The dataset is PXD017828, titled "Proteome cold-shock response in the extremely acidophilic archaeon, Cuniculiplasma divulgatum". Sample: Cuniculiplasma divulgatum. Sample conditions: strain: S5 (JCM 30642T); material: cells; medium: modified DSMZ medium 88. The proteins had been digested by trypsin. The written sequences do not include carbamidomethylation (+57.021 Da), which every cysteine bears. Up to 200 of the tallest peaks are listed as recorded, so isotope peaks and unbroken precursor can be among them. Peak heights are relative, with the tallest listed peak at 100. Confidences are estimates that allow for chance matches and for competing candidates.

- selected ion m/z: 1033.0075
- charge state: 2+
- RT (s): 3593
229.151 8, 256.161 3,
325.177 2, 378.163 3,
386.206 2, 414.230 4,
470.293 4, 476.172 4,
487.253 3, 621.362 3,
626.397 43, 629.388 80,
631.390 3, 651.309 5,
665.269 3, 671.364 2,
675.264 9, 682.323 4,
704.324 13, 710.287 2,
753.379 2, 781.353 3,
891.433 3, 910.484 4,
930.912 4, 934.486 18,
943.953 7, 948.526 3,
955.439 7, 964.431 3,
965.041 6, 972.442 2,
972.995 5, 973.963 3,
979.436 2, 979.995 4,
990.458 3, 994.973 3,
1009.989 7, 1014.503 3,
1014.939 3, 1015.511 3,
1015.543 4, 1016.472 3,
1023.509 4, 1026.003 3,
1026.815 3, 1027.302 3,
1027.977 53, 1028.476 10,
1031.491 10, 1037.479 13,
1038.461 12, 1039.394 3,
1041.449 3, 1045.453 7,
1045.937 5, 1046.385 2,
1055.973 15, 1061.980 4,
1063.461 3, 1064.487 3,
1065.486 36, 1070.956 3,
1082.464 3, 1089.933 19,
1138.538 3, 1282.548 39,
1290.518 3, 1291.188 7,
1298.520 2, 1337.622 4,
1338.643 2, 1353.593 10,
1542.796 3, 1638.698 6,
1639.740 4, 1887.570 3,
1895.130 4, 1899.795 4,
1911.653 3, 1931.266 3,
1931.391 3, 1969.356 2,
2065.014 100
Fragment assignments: 781.353 (y6), 1337.622 (y11), 910.484 (b9-H2O), 2065.014 (parent)
Interpretation: AVVSEEISIDQINEAYER
Probability correct: 60%
Not ruled out: something unlisted, 40%
Observed mass: 2064.000 Da